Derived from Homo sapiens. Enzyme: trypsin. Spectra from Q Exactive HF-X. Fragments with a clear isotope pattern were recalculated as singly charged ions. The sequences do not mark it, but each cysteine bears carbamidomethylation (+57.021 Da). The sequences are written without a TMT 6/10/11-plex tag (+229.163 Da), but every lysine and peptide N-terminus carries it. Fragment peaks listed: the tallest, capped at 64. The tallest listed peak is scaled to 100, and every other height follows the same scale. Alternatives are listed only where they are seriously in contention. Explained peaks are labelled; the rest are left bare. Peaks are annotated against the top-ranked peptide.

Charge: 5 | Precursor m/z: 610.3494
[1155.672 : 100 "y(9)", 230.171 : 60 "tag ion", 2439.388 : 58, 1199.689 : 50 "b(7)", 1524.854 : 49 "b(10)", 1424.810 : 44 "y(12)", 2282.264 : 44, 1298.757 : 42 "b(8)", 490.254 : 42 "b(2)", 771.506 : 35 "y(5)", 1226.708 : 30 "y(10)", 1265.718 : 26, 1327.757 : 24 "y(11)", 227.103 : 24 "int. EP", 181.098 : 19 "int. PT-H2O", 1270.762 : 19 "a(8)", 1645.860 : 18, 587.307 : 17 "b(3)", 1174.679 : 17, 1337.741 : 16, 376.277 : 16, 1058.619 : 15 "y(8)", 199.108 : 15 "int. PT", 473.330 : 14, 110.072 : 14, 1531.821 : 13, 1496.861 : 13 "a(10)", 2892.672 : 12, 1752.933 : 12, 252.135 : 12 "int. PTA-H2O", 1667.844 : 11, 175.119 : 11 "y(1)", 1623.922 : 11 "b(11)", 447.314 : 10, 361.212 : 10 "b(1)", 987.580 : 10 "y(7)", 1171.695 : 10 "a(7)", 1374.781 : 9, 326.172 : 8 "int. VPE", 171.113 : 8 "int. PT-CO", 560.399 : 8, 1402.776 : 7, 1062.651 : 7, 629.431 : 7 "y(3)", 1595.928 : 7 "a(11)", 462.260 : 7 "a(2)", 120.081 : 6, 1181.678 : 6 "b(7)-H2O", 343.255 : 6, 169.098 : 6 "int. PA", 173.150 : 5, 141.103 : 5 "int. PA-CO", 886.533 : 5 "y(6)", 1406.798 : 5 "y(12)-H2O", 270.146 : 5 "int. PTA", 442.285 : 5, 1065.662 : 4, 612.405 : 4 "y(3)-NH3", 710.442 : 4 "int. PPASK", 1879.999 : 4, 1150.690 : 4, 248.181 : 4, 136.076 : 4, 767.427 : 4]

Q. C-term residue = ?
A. It is arginine (R).

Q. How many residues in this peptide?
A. Residues: 23.

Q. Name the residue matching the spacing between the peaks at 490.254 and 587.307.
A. They sit 97.053 apart, and that matches proline (P) (residue mass 97.053).

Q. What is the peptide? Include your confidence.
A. MEPPASKVPEVPTAPATDAAPKR [99%]

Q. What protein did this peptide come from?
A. Septin-9 (SEPTIN9, Q9UHD8), residues 165 to 187.